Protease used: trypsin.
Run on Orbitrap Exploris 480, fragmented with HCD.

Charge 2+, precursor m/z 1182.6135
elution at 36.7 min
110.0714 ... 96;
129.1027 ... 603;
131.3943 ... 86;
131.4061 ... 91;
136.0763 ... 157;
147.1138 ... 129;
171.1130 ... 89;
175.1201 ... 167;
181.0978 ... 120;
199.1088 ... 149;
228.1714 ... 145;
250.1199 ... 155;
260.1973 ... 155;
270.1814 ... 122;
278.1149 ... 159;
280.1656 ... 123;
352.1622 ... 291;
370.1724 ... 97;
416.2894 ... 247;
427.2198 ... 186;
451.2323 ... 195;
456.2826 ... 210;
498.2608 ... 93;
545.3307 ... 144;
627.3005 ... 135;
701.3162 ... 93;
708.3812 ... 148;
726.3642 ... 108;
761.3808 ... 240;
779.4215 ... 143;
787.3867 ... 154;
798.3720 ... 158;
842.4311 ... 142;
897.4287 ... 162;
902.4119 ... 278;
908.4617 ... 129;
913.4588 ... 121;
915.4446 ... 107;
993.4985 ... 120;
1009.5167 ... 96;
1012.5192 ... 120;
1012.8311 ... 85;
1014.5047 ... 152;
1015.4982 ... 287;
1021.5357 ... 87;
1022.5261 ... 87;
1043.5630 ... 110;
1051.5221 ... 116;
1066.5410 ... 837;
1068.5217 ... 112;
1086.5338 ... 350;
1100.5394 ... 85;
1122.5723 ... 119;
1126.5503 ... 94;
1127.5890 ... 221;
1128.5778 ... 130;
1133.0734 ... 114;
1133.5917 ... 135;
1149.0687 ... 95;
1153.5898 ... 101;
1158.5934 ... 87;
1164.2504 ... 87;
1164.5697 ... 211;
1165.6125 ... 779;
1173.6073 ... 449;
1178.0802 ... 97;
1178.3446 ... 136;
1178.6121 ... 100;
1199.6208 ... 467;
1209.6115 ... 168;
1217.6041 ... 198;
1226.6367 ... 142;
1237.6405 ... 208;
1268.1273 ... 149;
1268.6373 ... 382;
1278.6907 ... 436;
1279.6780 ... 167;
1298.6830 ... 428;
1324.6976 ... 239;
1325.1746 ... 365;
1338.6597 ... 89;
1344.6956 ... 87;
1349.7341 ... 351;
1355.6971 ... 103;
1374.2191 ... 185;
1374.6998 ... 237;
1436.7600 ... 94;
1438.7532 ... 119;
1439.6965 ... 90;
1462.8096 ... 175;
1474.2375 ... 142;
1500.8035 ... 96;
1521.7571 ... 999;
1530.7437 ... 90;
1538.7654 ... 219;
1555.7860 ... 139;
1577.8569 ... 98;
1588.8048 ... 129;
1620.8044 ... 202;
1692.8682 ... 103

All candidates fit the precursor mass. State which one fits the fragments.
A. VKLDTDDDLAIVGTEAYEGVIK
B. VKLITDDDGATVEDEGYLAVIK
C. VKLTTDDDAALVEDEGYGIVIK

A - VKLDTDDDLAIVGTEAYEGVIK.

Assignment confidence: 99%
Assignments:
129.1027 y1-18
136.0763 imm. Y
147.1138 y1
228.1714 b2
260.1973 y2
270.1814 int IVG
416.2894 y4
456.2826 b4
545.3307 y5
779.4215 y7
787.3867 b7
902.4119 b8
908.4617 y8
1009.5167 y9
1015.4982 b9
1066.5410 y10
1068.5217 b10-18
1086.5338 b10
1100.5394 b21-18^2
1133.0734 y21^2
1165.6125 y11
1173.6073 precursor-18^2
1199.6208 b11
1278.6907 y12
1298.6830 b12
1338.6597 b13-17
1349.7341 y13
1355.6971 b13
1438.7532 b14-18
1462.8096 y14
1577.8569 y15
1692.8682 y16